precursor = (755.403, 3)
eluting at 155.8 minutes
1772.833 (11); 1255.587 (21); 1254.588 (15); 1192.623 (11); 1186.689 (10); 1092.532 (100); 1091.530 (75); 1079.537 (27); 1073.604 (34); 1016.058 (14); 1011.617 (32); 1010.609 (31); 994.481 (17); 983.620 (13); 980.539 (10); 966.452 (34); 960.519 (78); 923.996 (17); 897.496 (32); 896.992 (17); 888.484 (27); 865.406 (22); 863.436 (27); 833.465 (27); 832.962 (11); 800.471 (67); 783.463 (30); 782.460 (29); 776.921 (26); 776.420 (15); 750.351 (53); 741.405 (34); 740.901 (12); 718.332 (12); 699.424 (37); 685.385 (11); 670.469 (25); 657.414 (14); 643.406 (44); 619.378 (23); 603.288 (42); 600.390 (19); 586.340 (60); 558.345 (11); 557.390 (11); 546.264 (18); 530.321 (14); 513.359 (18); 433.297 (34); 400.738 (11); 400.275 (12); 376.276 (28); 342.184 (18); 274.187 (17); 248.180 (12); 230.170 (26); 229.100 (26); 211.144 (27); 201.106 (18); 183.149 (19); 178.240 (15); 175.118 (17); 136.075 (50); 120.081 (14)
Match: [+229.1629]-GLGELTPLYPMLFGGGQER (confident)
Modifications: a TMT 6/10/11-plex tag on the N-terminus | Elemental formula: C100[13C]4H163N24[15N]O29S | Calculated monoisotopic mass: 2263.1874 Da | Backbone bonds with an ion: 12 of 18 | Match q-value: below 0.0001 | Protein: Selenocysteine lyase (SCLY, A0ABI7X0A7) | Position in protein: 263-281 | Organism: Felis catus
Assigned peaks:
1772.833 (11) "none"; 1255.587 (21) "y11 M+1"; 1254.588 (15) "y11"; 1192.623 (11) "none"; 1186.689 (10) "none"; 1092.532 (100) "y10 M+1"; 1091.530 (75) "y10"; 1079.537 (27) "none"; 1073.604 (34) "none"; 1016.058 (14) "none"; 1011.617 (32) "b8 M+1"; 1010.609 (31) "b8"; 994.481 (17) "y9"; 983.620 (13) "none"; 980.539 (10) "none"; 966.452 (34) "none"; 960.519 (78) "none"; 923.996 (17) "none"; 897.496 (32) "none"; 896.992 (17) "none"; 888.484 (27) "none"; 865.406 (22) "none"; 863.436 (27) "y8"; 833.465 (27) "none"; 832.962 (11) "none"; 800.471 (67) "b6"; 783.463 (30) "none"; 782.460 (29) "b6-H2O"; 776.921 (26) "none"; 776.420 (15) "none"; 750.351 (53) "y7"; 741.405 (34) "none"; 740.901 (12) "none"; 718.332 (12) "none"; 699.424 (37) "b5"; 685.385 (11) "none"; 670.469 (25) "none"; 657.414 (14) "none"; 643.406 (44) "none"; 619.378 (23) "none"; 603.288 (42) "y6"; 600.390 (19) "none"; 586.340 (60) "b4"; 558.345 (11) "a4"; 557.390 (11) "none"; 546.264 (18) "y5"; 530.321 (14) "none"; 513.359 (18) "none"; 433.297 (34) "none"; 400.738 (11) "none"; 400.275 (12) "b2"; 376.276 (28) "none"; 342.184 (18) "internal PML"; 274.187 (17) "none"; 248.180 (12) "none"; 230.170 (26) "whole tag"; 229.100 (26) "none"; 211.144 (27) "none"; 201.106 (18) "none"; 183.149 (19) "none"; 178.240 (15) "none"; 175.118 (17) "y1"; 136.075 (50) "Y immonium"; 120.081 (14) "F immonium"

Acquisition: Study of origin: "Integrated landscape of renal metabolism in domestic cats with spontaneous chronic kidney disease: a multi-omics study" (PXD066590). The analysed material came from Felis catus. Sample conditions: material: kidney medulla. The digesting enzyme was trypsin. Measured on Orbitrap Fusion Lumos.